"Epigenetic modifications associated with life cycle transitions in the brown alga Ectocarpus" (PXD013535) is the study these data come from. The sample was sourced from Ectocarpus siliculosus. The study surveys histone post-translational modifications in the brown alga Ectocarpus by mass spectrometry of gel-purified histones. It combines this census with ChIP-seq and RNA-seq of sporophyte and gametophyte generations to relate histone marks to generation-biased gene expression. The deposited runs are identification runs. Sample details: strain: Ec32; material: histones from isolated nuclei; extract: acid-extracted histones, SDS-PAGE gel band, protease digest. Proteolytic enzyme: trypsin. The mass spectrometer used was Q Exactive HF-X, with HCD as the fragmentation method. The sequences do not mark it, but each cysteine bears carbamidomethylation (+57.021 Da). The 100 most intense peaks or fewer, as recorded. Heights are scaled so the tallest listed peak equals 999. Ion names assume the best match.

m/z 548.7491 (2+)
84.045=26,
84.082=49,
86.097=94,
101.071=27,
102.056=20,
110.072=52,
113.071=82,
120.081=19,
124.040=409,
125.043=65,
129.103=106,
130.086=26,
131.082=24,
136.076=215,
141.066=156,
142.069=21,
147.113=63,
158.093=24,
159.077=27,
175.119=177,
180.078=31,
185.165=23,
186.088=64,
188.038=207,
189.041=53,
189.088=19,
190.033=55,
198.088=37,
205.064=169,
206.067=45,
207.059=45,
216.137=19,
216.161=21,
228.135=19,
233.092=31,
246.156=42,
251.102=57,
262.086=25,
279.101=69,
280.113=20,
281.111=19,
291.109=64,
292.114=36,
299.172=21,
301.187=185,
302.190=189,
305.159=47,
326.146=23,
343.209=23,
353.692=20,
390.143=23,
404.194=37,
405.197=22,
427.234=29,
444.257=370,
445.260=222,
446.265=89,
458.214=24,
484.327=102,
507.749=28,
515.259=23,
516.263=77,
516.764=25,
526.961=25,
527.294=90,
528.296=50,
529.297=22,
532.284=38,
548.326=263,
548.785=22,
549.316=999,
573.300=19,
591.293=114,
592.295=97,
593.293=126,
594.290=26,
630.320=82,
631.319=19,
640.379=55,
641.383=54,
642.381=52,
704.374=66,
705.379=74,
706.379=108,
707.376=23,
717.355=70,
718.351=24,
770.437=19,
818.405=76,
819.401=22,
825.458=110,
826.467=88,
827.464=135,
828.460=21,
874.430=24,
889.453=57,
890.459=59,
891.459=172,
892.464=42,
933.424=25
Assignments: 175.119 [y1+], 246.156 [y2+], 343.209 [y3+], 444.257 [y4+], 573.300 [y5+], 630.320 [y6+], 717.355 [y7+], 818.405 [y8+], 933.424 [y9+], 279.101 [b2+], 158.093 [y1-NH3+], 427.234 [y4-NH3+], 458.214 [y9-H2O++], 251.102 [a2+], 84.045 [immonium E-H2O], 102.056 [immonium E], 136.076 [immonium Y], 445.260 [y4+ iso1], 446.265 [y4+ iso2], 631.319 [y6+ iso1], 819.401 [y8+ iso1]
Putative peptide: YDTSGETPAR
Estimated probability: 99%
Alternatives: nothing close
Modifications: none
Monoisotopic mass: 1095.4833 Da
Mass error: +0.3 ppm
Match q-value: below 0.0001
Taxon: Ectocarpus siliculosus
Measured neutral mass: 1095.484 Da
Order not fixed by the main ion series: none
Likely co-fragmented peptide: GM[+15.9949]GQIM[+15.9949]PTAR (2+, m/z 547.26): 205.064 [b2+], 262.086 [b3+], 390.143 [b4+], 591.293 [y5+], 704.374 [y6+], 889.453 [y8+]